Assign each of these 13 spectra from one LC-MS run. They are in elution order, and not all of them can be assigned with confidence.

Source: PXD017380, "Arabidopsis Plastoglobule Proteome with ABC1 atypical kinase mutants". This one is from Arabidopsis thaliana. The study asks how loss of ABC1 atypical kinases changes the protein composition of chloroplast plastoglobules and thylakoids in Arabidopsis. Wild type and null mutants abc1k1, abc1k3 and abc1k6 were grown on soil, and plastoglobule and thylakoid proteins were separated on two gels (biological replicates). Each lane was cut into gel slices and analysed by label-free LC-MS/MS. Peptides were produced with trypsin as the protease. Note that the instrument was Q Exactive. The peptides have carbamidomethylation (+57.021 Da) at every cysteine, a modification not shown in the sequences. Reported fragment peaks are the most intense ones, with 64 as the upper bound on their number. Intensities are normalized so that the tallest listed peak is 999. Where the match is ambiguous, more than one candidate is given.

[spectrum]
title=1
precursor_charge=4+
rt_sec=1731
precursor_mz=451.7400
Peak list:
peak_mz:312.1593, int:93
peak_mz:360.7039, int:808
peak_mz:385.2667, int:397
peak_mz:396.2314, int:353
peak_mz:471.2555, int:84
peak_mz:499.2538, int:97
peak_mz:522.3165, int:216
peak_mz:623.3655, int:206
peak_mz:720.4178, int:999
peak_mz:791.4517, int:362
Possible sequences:
1. AAQDIANSELAPTHPIR | 75%
2. SAQDIANAELAPTHPIR | 15%
Peak identities, taking the likeliest candidate:
y6 720.4178
y7 791.4517
y7++ 396.2314
y4 522.3165
y5 623.3655
b5 499.2538
a5 471.2555

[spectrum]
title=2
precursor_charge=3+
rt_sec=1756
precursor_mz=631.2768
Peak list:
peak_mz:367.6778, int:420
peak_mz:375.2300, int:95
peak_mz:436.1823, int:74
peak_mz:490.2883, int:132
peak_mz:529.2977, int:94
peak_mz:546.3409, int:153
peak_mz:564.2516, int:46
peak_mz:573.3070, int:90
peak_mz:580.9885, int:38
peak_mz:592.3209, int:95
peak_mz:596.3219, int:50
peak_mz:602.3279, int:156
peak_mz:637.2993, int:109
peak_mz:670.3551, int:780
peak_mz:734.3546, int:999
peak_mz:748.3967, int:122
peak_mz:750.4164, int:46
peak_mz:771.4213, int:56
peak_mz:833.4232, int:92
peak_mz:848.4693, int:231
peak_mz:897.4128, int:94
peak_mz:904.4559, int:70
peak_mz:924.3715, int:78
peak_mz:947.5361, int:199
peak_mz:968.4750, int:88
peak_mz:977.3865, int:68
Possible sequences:
1. SYNAQSASDAYPM[Oxidation]DISR | 90%
Monoisotopic mass: 1890.8054 Da
Peak identities:
y6 734.3546
y6-CH4SO 670.3551
y6++ 367.6778
y5 637.2993
y3 375.2300
y7 897.4128
b9 924.3715
b4 436.1823
y8-CH4SO 904.4559
b10-H2O 977.3865
b5 564.2516

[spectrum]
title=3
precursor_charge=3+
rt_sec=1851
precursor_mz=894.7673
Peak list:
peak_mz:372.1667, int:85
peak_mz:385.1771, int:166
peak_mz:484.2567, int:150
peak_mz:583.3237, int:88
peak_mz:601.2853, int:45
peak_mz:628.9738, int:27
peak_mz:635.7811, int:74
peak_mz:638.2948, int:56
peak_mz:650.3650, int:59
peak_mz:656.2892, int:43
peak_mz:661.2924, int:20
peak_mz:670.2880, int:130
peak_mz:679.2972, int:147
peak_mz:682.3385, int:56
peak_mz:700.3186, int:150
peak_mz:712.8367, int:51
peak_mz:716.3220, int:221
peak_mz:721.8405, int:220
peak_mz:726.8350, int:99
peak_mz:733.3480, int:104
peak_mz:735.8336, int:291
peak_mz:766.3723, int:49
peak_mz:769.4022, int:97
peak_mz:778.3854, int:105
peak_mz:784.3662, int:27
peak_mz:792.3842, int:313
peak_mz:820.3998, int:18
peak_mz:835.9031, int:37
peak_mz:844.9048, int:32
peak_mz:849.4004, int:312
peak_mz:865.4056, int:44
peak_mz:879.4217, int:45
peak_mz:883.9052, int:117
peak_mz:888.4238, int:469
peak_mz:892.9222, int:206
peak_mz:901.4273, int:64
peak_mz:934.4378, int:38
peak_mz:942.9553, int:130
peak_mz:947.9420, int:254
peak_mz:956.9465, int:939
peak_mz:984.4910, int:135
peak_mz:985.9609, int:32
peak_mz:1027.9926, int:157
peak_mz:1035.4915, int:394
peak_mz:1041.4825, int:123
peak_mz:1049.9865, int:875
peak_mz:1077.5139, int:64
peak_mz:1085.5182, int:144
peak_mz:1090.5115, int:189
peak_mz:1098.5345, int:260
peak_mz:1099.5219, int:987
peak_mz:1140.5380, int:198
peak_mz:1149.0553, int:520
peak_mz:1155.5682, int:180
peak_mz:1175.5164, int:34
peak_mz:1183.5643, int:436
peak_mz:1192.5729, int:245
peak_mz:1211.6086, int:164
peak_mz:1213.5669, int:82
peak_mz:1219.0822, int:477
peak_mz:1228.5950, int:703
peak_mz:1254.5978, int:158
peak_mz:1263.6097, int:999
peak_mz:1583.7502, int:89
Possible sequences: unidentified

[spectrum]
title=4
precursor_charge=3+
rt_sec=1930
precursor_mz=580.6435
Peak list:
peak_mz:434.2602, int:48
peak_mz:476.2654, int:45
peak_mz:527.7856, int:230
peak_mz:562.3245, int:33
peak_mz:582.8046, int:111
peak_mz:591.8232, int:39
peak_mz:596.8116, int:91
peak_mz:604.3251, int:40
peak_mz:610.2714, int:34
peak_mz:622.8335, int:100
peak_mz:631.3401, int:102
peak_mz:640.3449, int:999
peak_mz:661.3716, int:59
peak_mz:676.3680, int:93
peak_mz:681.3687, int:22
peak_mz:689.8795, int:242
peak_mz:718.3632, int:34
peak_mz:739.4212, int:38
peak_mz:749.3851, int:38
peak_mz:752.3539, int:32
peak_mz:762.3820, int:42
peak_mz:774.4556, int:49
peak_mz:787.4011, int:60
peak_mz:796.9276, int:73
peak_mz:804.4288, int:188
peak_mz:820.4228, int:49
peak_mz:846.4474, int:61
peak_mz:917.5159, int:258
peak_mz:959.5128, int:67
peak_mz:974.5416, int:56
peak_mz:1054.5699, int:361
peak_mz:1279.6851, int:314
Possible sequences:
1. FDVVPQHIQNQLSSK | 99%
Monoisotopic mass: 1738.9002 Da
Peak identities:
y11++ 640.3449
y9 1054.5699
y11 1279.6851
y8 917.5159
y12++ 689.8795
y9++ 527.7856
y7 804.4288
y11-H2O++ 631.3401
y6 676.3680
y14++ 796.9276
y7-NH3 787.4011
y4 434.2602
int PQHI 476.2654
int PQHIQ 604.3251
y10++ 591.8232
y13++ 739.4212
y5 562.3245
y12-NH3++ 681.3687

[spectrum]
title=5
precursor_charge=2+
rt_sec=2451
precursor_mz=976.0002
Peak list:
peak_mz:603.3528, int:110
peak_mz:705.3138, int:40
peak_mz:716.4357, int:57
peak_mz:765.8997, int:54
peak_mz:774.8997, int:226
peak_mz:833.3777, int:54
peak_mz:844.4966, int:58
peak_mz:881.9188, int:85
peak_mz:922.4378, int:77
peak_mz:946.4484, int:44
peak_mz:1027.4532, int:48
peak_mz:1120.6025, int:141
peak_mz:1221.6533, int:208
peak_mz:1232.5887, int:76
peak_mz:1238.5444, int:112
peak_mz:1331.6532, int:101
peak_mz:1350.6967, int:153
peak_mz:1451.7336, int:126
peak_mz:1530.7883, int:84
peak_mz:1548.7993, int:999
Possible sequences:
1. LTGMPTETFEQISQAVAK | 90%
Monoisotopic mass: 1949.9768 Da
Peak identities:
y14 1548.7993
y14++ 774.8997
y11 1221.6533
y12 1350.6967
y10 1120.6025
y13 1451.7336
y6 603.3528
y14-H2O 1530.7883
y8 844.4966
y7 716.4357
y14-H2O++ 765.8997
int PTETFE 705.3138

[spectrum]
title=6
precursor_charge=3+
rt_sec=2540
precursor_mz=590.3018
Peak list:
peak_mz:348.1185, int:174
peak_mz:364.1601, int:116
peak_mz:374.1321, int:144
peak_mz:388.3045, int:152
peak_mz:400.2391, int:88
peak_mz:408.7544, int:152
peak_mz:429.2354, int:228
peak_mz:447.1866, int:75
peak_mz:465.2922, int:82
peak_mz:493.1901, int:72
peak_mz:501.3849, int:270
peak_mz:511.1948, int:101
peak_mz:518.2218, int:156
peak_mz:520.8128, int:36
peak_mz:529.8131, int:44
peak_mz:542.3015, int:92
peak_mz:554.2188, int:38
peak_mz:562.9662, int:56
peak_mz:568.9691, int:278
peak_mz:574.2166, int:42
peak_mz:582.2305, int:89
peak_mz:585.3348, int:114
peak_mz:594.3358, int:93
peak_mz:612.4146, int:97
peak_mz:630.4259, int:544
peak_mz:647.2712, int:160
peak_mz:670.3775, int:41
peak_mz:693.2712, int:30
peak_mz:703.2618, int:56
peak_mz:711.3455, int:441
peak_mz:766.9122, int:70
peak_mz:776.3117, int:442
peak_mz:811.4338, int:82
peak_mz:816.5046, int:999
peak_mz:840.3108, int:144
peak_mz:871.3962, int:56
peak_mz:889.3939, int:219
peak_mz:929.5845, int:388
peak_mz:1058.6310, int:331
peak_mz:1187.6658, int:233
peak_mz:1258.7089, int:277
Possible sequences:
1. M[Oxidation]AEYAEELWELLKK | 99%
Monoisotopic mass: 1767.8753 Da
Peak identities:
y6 816.5046
y5 630.4259
b7-CH4SO 776.3117
y7 929.5845
y8 1058.6310
precursor-CH4SO+++ 568.9691
y10 1258.7089
y4 501.3849
y9 1187.6658
b8-CH4SO 889.3939
b3 348.1185
b6-CH4SO 647.2712
y6++ 408.7544
b7 840.3108
y9-H2O++ 585.3348
b4 511.1948
y5-H2O 612.4146
y9++ 594.3358
int LWEL 542.3015
b5 582.2305
y6-NH3++ 400.2391
y13++ 811.4338
y7++ 465.2922
b4-CH4SO 447.1866
y12-H2O++ 766.9122
y8++ 529.8131
y8-H2O++ 520.8128

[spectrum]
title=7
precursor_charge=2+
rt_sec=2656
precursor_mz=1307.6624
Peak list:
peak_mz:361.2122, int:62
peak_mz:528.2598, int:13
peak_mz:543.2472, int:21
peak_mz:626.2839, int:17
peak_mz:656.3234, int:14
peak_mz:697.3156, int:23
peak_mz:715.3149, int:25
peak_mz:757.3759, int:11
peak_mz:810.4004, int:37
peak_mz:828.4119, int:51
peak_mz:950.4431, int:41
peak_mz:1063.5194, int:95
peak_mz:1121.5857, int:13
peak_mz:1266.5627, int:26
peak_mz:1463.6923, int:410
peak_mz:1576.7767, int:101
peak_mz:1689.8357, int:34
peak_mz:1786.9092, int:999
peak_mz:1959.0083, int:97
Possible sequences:
1. LPTDTQTAPILPTSDLPTEFDWR | 90%
Monoisotopic mass: 2613.2962 Da
Peak identities:
y15 1786.9092
y12 1463.6923
y13 1576.7767
y17 1959.0083
y8 1063.5194
b8 828.4119
y7 950.4431
b8-H2O 810.4004
y14 1689.8357
int PTDTQ 543.2472
b6 656.3234
b5 528.2598
b7 757.3759

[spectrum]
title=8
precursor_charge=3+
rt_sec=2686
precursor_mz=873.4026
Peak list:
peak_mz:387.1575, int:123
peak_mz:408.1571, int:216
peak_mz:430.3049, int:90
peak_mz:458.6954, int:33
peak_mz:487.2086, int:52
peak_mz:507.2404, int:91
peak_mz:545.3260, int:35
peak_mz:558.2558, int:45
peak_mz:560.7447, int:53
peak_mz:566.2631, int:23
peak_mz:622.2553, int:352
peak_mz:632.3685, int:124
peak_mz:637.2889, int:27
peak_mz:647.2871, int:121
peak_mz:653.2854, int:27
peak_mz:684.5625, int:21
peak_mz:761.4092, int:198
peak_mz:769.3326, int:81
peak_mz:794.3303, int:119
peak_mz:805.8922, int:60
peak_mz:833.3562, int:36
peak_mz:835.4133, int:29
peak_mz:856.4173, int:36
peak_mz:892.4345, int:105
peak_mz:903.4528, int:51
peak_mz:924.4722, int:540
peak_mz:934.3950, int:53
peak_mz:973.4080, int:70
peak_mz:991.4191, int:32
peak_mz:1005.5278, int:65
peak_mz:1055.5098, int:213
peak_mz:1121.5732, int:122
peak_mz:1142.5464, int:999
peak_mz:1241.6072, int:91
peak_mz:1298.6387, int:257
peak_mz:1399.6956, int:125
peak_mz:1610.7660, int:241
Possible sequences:
1. [Gln->pyro-Glu]-QQFPYM[Oxidation]VDPNTGVSMYESDGIIK | 99%
Monoisotopic mass: 2617.1716 Da
Peak identities:
y10 1142.5464
y8 924.4722
int PYM[Oxidation]VD 622.2553
y12 1298.6387
y15 1610.7660
y9 1055.5098
y7 761.4092
y13 1399.6956
y6 632.3685
b5 647.2871
b6 794.3303
y11 1241.6072
y4 430.3049
y15++ 805.8922
y5 545.3260

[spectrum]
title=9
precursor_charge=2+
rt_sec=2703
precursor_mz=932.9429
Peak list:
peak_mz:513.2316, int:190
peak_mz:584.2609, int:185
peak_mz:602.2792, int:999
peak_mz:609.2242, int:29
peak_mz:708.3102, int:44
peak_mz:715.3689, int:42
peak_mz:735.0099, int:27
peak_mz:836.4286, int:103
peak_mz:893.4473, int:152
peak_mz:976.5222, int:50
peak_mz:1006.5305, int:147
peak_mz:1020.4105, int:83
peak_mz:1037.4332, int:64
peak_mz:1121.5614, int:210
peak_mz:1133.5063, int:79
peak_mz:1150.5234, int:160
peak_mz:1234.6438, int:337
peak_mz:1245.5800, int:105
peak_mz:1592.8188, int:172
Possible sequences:
1. DYGSWVSNQLIPQTGEA | 90%
Monoisotopic mass: 1863.8639 Da
Protein match: Cytochrome c oxidase subunit 2 (COX2, P93285)
Peak identities:
y6 602.2792
int PQTGE 513.2316
y6-H2O 584.2609
b10 1150.5234
b11-H2O 1245.5800
b9-NH3 1020.4105
b10-NH3 1133.5063
b9 1037.4332
b6 708.3102
y7 715.3689
b5 609.2242

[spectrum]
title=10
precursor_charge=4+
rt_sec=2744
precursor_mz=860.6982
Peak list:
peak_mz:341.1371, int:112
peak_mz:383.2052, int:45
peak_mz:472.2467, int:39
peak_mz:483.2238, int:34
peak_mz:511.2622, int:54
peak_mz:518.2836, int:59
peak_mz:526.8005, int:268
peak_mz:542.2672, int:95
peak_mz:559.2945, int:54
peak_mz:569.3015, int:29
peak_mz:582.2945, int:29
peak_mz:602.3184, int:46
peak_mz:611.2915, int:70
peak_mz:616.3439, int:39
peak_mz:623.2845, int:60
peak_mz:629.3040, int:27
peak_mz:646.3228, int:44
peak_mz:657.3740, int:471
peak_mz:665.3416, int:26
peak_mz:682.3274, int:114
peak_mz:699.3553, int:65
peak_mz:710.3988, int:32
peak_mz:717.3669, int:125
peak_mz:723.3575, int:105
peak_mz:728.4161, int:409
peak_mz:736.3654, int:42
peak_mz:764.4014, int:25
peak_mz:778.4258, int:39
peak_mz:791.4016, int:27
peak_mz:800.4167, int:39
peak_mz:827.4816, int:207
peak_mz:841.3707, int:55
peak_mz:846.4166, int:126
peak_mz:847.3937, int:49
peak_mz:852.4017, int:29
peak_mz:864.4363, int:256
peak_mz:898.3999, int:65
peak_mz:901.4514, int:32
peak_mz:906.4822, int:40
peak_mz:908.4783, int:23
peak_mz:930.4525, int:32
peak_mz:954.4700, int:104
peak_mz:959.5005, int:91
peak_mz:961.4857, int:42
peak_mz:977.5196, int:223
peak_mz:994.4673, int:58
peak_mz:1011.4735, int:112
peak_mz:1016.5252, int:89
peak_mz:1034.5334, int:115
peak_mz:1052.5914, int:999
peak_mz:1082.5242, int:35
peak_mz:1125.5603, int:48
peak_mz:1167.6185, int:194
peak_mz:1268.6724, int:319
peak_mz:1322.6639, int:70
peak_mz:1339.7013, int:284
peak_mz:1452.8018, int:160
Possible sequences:
1. QLAVM[Oxidation]SAFLGPDQAATEQLLATDPQVAPWVQK | 90%
Monoisotopic mass: 3438.7493 Da
Peak identities:
y9 1052.5914
y5 657.3740
y6 728.4161
y11 1268.6724
y12 1339.7013
y9++ 526.8005
b8 864.4363
b9 977.5196
y7 827.4816
y10 1167.6185
y13 1452.8018
b8-H2O 846.4166
b7 717.3669
b10 1034.5334
b5-NH3 542.2672
b9-H2O 959.5005
b10-H2O 1016.5252
y12-NH3 1322.6639
b7-H2O 699.3553
y9-NH3++ 518.2836
b5 559.2945
b8-NH3 847.3937
b6 646.3228
y30++++ 800.4167
int PDQAA 483.2238
b6-NH3 629.3040

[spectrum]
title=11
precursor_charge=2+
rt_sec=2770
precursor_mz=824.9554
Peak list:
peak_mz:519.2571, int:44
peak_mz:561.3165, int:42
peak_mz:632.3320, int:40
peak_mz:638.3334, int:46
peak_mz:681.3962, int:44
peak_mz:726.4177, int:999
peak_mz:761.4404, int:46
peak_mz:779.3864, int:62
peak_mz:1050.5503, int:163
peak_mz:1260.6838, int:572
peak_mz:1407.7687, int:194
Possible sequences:
1. LQFPIASIFLDEQK | 90%
Monoisotopic mass: 1647.8872 Da
Peak identities:
y11 1260.6838
y12 1407.7687
y9 1050.5503
y6 779.3864
y5 632.3320

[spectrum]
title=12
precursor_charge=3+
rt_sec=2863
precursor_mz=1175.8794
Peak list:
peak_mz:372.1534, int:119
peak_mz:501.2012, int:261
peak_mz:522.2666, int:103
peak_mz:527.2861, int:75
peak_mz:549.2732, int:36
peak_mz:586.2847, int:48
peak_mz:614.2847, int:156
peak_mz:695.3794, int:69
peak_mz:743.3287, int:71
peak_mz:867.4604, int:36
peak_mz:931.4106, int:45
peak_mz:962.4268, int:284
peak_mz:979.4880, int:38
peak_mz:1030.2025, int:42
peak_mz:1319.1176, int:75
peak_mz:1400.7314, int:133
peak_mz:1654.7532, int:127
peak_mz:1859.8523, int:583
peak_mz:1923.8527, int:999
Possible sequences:
1. [Gln->pyro-Glu]-QLM[Oxidation]EIEFPTSGLASVPGDGEGATEMTESINM[Oxidation]IR | 70%
2. [Gln->pyro-Glu]-QLM[Oxidation]EIEFPTSGLASVPGDGEGATEM[Oxidation]TESINMIR | 20%
Protein match: (thale cress) hypothetical protein (At5g48790, A0A178UIU7)
Peak identities, taking the likeliest candidate:
y18 1923.8527
y18-CH4SO 1859.8523
y18++ 962.4268
b4 501.2012
b5 614.2847
y15 1654.7532
b3 372.1534
int PTSGLA 527.2861
b6 743.3287
y8 979.4880

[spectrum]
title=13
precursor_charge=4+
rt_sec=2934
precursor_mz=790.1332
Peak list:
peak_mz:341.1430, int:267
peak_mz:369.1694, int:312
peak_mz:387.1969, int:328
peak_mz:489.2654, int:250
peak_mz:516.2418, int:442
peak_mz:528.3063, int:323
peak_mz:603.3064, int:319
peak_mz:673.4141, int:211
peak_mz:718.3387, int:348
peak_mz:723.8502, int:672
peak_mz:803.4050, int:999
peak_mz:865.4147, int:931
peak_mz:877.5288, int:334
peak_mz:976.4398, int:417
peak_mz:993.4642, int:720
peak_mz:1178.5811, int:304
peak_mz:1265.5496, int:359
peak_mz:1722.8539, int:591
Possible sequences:
1. DAVTFPGFVDTVYLDAPNELQFDNGLGDK | 60%
2. anything else | 40%
Peak identities:
y8 865.4147
y9 993.4642
y13++ 723.8502
b5-H2O 516.2418
y9-NH3 976.4398
y7 718.3387
y6 603.3064
y5 489.2654